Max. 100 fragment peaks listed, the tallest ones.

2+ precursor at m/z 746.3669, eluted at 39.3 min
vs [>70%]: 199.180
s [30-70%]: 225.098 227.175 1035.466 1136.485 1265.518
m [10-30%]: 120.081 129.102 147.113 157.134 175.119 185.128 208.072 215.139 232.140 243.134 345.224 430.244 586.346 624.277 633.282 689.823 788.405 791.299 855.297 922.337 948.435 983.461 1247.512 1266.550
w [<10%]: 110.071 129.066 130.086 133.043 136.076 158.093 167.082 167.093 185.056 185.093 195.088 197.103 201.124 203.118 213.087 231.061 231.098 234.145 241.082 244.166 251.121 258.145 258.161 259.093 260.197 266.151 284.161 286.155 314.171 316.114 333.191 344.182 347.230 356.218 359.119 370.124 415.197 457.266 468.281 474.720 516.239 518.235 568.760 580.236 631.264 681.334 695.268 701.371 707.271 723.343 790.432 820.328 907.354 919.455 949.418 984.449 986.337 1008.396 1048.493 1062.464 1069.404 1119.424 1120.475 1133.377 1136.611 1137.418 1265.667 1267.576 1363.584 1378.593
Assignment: LLETSC[+57.0215]SDRPWK (prob. 99%)
Formula: C64H102N18O21S | Theoretical neutral mass: 1490.7188 Da | Precursor error: +0.3 ppm | Taxon: Homo sapiens | Observed mass: 1490.719 Da
Peak labels:
mz,ion
199.18,a2
227.18,b2
1035.47,y8
586.35,y4
129.10,y1-H2O
948.44,y7
788.41,y6
147.11,y1
633.28,y10 2+
430.24,y3
689.82,y11 2+
624.28,y10-H2O 2+
568.76,y9 2+
356.22,b3
130.09,y1-NH3
701.37,y5
518.24,y8 2+
474.72,y7 2+
133.04,imm. C(cam)
344.18,int(LET)
333.19,y2
457.27,b4

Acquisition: Taxonomy: Homo sapiens. Conditions of this sample: clinical group: histologically normal; time: adult; material: ovary; extract: basic reversed-phase peptide fractionation; method: basic reversed-phase fractionation, LTQ Orbitrap Elite; fraction: 12. Proteolysis: trypsin. Fragmentation = HCD.